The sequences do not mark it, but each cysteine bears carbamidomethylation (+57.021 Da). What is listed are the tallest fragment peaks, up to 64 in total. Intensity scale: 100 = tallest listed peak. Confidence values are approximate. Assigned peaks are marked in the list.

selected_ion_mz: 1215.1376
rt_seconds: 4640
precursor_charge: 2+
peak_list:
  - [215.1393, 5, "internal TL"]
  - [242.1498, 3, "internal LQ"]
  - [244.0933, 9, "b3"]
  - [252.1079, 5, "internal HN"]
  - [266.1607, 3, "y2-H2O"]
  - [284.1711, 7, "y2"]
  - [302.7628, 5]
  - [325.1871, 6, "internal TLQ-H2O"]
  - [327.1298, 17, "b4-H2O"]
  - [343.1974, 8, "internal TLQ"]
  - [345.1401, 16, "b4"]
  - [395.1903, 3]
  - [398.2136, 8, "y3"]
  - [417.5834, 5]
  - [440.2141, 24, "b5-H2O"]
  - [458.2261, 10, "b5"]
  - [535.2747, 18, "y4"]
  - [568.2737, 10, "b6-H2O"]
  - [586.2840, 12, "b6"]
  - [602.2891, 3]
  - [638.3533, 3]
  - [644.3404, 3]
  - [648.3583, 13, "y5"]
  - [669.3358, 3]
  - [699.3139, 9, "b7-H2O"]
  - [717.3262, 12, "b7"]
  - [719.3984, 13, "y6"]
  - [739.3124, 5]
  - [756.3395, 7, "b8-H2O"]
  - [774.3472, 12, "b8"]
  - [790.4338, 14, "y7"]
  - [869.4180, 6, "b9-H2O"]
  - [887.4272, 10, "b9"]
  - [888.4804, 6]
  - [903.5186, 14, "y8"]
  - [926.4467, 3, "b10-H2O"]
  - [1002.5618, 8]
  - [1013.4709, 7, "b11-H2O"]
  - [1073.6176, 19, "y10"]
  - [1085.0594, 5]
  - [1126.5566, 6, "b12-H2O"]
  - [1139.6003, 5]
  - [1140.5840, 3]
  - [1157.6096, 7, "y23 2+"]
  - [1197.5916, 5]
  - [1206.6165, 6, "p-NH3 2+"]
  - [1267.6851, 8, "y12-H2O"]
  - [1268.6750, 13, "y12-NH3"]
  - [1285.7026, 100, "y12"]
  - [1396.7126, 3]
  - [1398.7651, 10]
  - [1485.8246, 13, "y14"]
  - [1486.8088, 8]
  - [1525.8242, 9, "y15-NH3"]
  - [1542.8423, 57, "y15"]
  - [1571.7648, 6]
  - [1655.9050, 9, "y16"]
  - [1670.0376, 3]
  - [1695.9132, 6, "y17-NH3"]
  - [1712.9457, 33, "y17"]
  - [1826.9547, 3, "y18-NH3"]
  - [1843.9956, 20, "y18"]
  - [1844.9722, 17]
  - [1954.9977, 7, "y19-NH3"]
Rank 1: DGATLQMGIGSIPDAVLAALHNHK, secure
Theoretical neutral mass: 2428.2533 Da
Error: +3.0 ppm
Explained intensity: 85%
Source protein: GM14349p (anon-WO0153538.36, Q9VAC1)
Position in protein: 248-271
Taxon: Drosophila melanogaster
Neutral mass: 2428.261 Da

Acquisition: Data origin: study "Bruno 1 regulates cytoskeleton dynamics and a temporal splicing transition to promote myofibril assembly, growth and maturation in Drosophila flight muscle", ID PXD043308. In terms of species, the sample is from Drosophila melanogaster. Digested with trypsin. The mass spectrometer used was Q Exactive HF, with HCD as the fragmentation method.